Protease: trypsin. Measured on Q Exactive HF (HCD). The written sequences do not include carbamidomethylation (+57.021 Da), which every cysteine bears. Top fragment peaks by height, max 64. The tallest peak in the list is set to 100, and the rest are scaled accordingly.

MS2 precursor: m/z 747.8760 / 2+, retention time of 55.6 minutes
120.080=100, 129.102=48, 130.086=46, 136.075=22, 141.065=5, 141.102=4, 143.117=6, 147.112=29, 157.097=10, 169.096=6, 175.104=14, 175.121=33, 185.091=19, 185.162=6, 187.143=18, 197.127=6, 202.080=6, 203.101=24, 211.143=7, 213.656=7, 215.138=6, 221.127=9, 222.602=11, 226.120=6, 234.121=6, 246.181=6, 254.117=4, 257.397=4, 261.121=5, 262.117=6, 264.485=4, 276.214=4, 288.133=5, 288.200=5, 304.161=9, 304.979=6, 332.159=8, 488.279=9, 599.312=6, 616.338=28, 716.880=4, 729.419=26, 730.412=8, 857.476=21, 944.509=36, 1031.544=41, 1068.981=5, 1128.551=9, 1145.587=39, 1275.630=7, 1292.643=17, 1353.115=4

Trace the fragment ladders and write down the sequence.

For precursor m/z 747.8760 and charge 2+: neutral mass 1493.737 Da.

y ladder, starting at 19.018 for water plus a proton, read from the C-terminus:
y1 175.121: +156.103 = R
y2 304.161: +129.040 = E
y4 488.279: +184.118 = a gap that may be A + L/I (this step gives no order)
y5 616.338: +128.059 = Q
y6 729.419: +113.081 = L/I
y7 857.476: +128.057 = Q
y8 944.509: +87.033 = S
y9 1031.544: +87.035 = S
y10 1145.587: +114.043 = N
y11 1292.643: +147.056 = F
Remaining mass between the last y ion and MH+: 202.10 = possibly T + T

Reading, N- to C-terminus: [202.10]FNSSQLQ[184.118]ER (unresolved stretches are given as masses). I and L are not distinguished.

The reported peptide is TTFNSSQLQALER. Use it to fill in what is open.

202.10: TT, 202.095 by calculation
184.118: AL, 184.121 by calculation
Calculated mass 1493.747 Da; observed 1493.737 Da.

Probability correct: 0.99
Annotated peaks:
120.080  immonium F
175.104  a2
175.121  y1
185.091  b2-H2O
202.080  internal NS
203.101  b2
234.121  internal FN-CO
262.117  internal FN
304.161  y2
332.159  b3-H2O
488.279  y4
599.312  y5-NH3
616.338  y5
729.419  y6
857.476  y7
944.509  y8
1031.544  y9
1128.551  y10-NH3
1145.587  y10
1275.630  y11-NH3
1292.643  y11